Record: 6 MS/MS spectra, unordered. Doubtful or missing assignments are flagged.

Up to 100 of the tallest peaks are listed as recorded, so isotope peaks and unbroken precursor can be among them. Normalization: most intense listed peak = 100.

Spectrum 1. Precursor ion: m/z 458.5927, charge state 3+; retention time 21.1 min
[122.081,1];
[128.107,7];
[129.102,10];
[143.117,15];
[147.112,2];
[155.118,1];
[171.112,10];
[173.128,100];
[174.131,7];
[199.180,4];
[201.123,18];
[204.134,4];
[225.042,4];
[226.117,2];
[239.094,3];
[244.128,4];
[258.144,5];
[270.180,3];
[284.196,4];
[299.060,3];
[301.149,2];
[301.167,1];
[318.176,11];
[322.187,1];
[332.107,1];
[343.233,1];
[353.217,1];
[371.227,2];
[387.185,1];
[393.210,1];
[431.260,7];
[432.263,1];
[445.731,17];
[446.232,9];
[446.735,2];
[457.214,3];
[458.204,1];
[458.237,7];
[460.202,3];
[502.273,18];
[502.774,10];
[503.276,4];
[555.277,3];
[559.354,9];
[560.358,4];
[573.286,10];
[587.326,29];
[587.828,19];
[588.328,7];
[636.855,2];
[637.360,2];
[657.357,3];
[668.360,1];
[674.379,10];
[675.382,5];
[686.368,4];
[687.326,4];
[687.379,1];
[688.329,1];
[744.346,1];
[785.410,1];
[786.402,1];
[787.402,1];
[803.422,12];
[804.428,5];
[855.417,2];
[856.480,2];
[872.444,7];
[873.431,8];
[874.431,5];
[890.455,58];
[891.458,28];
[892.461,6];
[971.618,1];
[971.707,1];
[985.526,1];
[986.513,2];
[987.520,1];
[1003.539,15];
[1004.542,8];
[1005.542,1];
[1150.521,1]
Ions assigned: y1 147.112, y2 204.134, y3 318.176, y4 431.260, y5 559.354, y6 674.379, y7 803.422, y8 890.455, y8^2+ 445.731, y9 1003.539, y9^2+ 502.273, y11^2+ 587.326, y12^2+ 636.855, b2 201.123, b3 258.144, b4 371.227, y1-18 129.102, y3-17 301.149, y6-17 657.357, y7-18 785.410, y7-17 786.402, y7-18^2+ 393.210, y8-18 872.444, y8-17 873.431, y9-18 985.526, y9-17 986.513, b4-18 353.217, a2 173.128, a4 343.233, parent^2+ 687.379, int(GL-28) 143.117, int(GL) 171.112, int(DK) 244.128, int(VGL) 270.180, int(GLI) 284.196, int(SED) 332.107, int(SEDK) 460.202, a2 isotope 174.131, y4 isotope 432.263, y8^2+ isotope 446.232, y8^2+ 2nd isotope 446.735, y9^2+ isotope 502.774, y9^2+ 2nd isotope 503.276, y5 isotope 560.358, y11^2+ isotope 587.828, y11^2+ 2nd isotope 588.328, y12^2+ isotope 637.360, y6 isotope 675.382, y7-17 isotope 787.402, y7 isotope 804.428, y8-17 isotope 874.431, y8 isotope 891.458, y8 2nd isotope 892.461, y9-17 isotope 987.520, y9 isotope 1004.542, y9 2nd isotope 1005.542
Candidate sequences: {"TVGLISEDKINGK": "high, 99%"}
Residues the ladder does not order: none

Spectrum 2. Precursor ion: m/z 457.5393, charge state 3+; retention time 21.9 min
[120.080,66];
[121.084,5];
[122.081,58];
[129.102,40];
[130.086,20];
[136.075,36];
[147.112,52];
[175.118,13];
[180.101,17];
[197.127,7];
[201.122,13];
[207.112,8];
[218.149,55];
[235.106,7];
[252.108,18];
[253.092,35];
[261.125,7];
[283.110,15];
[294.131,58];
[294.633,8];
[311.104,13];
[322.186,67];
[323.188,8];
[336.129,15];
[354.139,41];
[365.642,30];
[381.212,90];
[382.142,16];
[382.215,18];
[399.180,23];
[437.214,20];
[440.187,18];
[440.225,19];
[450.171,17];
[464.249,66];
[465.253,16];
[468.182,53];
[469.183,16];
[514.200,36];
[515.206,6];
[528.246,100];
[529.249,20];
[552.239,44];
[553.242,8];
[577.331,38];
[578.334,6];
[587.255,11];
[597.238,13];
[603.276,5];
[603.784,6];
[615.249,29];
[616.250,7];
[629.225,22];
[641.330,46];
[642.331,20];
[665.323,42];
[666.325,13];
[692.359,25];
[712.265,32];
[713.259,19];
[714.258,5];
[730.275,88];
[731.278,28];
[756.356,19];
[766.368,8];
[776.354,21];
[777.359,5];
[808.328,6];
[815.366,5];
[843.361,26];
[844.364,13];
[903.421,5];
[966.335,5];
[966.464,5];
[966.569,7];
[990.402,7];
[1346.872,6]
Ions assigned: y1 147.112, y2 218.149, y3 381.212, y4 528.246, y5 641.330, y6 756.356, y7 903.421, b3 354.139, b4 468.182, b5 615.249, b6 730.275, b6^2+ 365.642, b7 843.361, b8 990.402, y1-18 129.102, y1-17 130.086, y2-17 201.122, y4-64 464.249, y5-64 577.331, y6-64 692.359, b3-18 336.129, b4-18 450.171, b5-18 597.238, b6-18 712.265, a4 440.187, a5 587.255, a7 815.366, int(YA-28) 207.112, int(YA) 235.106, int(HN) 252.108, int(DH) 253.092, int(LM[Oxidation]) 261.125, int(M[Oxidation]Y-28) 283.110, int(M[Oxidation]Y) 311.104, int(M[Oxidation]YA) 382.142, int(DHNF) 514.200, imm. F 120.080, imm. Y 136.075, imm. F isotope 121.084, y3 isotope 382.215, y4-64 isotope 465.253, b4 isotope 469.183, int(DHNF) isotope 515.206, y4 isotope 529.249, y5-64 isotope 578.334, b5 isotope 616.250, y5 isotope 642.331, b6 isotope 731.278, b7 isotope 844.364
Candidate sequences: {"TDHNFDLM[Oxidation]YAK": "high, 99%"}
Residues the ladder does not order: T1-H3

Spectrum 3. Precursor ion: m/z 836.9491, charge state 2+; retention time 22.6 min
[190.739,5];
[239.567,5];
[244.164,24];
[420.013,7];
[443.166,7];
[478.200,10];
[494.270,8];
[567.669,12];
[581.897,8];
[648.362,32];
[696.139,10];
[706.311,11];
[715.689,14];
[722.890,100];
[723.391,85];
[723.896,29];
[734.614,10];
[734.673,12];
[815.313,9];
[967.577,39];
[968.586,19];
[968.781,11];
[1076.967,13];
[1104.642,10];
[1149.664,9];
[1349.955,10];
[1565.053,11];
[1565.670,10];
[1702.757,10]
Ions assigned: y2 244.164, y9 967.577, y10 1104.642, y13^2+ 722.890, b6 706.311, int(PNEH) 478.200, y13^2+ isotope 723.391, y13^2+ 2nd isotope 723.896, y9 isotope 968.586
Candidate sequences: {"VEPNEHPVLLTEAPK": "fairly high, 90%"}
Residues the ladder does not order: V1-E2, P3-E5, P7-A13, P14-K15

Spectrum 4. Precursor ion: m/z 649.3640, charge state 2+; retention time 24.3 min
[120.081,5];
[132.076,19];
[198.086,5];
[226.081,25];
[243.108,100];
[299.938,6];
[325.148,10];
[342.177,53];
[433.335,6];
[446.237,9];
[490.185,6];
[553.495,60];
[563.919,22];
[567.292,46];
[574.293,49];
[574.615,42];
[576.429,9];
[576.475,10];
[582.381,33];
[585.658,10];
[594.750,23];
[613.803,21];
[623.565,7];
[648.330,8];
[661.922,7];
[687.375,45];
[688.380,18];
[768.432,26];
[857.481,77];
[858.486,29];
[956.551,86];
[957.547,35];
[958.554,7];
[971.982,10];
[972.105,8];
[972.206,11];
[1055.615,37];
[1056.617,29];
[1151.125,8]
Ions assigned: y5 446.237, y7 574.293, y8 687.375, y10 857.481, y11 956.551, y12 1055.615, b2 243.108, b3 342.177, b2-17 226.081, b3-17 325.148, y8 isotope 688.380, y10 isotope 858.486, y11 isotope 957.547, y11 2nd isotope 958.554, y12 isotope 1056.617
Candidate sequences: {"NQVVGLLGANGAGK": "fairly high, 90%"}
Residues the ladder does not order: N1-Q2, G5-L6, G8-A9, N10-K14

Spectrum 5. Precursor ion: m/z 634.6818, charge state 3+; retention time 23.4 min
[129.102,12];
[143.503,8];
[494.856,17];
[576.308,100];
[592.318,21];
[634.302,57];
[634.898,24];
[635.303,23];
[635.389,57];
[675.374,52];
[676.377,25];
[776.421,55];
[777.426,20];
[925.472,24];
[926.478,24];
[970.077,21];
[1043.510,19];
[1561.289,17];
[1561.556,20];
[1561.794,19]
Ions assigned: y5 576.308, y6 675.374, y7 776.421, y6 isotope 676.377, y7 isotope 777.426
Candidate sequences: {"GLKTQVVGDDLTVSQVSR": "low, 60%"}

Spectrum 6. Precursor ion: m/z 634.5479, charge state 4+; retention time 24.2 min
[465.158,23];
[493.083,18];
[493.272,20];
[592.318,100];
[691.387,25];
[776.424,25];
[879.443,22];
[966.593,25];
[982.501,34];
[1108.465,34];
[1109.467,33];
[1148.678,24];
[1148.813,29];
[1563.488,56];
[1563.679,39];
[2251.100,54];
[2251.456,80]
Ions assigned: y5 592.318, y6 691.387, b9 1108.465, b9 isotope 1109.467
Candidate sequences: {"SVEM[Oxidation]HHEELPQAGPGDNVGFNVR": "low, 60%"}

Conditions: In terms of species, the sample is from Spironucleus salmonicida. The digest was prepared with trypsin. What were the spectra measured on? Orbitrap Fusion Lumos.